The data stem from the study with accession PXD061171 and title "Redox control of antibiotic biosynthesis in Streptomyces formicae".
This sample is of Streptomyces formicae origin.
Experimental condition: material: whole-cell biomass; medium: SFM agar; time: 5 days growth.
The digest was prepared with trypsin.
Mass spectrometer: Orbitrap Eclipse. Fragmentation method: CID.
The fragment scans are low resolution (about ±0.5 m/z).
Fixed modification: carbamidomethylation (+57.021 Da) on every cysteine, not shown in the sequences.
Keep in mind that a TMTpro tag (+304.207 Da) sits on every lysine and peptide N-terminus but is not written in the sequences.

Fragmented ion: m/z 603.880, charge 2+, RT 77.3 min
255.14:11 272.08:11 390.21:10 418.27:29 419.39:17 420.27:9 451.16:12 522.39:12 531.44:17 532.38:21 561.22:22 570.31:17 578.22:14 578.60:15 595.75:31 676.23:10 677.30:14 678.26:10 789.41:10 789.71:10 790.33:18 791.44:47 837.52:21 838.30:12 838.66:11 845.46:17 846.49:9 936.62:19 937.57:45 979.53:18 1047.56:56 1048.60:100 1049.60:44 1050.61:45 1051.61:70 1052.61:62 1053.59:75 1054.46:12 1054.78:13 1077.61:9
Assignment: LLAYAVPR
Estimated probability: 90%
Not ruled out: nothing close
Mods: only the fixed ones
Elemental formula: C51[13C]7H96N12[15N]2O13
Protein: Siderophore biosynthesis non-ribosomal peptide synthetase modules (KY5_3423, A0A291Q9R1)
Taxon: Streptomyces formicae
Order not fixed by the main ion series: A3-V6, P7-R8
Assignments:
- y2-NH3, 255.14
- y2, 272.08
- a1, 390.21
- b1, 418.27
- b2, 531.44
- p-NH3++, 595.75
- y6, 676.23
- y7, 789.41